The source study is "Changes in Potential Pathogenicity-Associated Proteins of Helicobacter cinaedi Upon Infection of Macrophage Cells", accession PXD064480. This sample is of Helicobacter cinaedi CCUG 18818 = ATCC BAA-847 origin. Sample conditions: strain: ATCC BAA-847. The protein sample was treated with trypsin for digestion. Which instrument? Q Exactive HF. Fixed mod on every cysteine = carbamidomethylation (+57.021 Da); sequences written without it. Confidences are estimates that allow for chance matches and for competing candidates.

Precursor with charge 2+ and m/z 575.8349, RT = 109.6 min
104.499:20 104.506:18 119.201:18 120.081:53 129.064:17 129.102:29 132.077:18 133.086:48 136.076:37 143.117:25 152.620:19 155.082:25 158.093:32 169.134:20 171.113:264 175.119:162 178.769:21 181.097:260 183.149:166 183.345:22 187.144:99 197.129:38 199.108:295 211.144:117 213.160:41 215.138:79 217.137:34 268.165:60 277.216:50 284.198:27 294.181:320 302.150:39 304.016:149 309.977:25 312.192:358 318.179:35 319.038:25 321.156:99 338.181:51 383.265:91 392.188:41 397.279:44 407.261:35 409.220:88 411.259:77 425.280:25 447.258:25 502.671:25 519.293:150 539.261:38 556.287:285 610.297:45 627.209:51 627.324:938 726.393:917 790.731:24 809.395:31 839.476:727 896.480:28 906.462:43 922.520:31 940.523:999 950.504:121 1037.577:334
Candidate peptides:
* IPTLVAFAYR (confident)
Mods: none; Calculated monoisotopic mass: 1149.6546 Da; Intensity explained: 87%; Cleavages seen: 9 of 9; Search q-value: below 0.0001; Protein: Citrate synthase (gltA, A0AAI8ML63); Residues: 170-179; Organism: Helicobacter cinaedi; Neutral mass: 1149.655 Da; Stretches of unproven order: none
Peaks accounted for: imm(F) at 120.081, imm(Y) at 136.076, internal VA-CO at 143.117, y(1)-NH3 at 158.093, internal VA at 171.113, y(1) at 175.119, internal PT-H2O at 181.097, a(2) at 183.149, internal TL-CO at 187.144, internal TL-H2O at 197.129, internal PT at 199.108, b(2) at 211.144, internal LV at 213.160, internal TL at 215.138, a(3) at 284.198, b(3)-H2O at 294.181, b(3) at 312.192, internal VAF at 318.179, y(2)-NH3 at 321.156, y(2) at 338.181, y(3)-NH3 at 392.188, a(4) at 397.279, b(4)-H2O at 407.261, y(3) at 409.220, internal PTLV at 411.259, b(4) at 425.280, y(9)^2 at 519.293, y(4)-NH3 at 539.261, y(4) at 556.287, y(5)-NH3 at 610.297, y(5) at 627.324, y(6) at 726.393, y(7) at 839.476, y(8)-H2O at 922.520, y(8) at 940.523, y(9) at 1037.577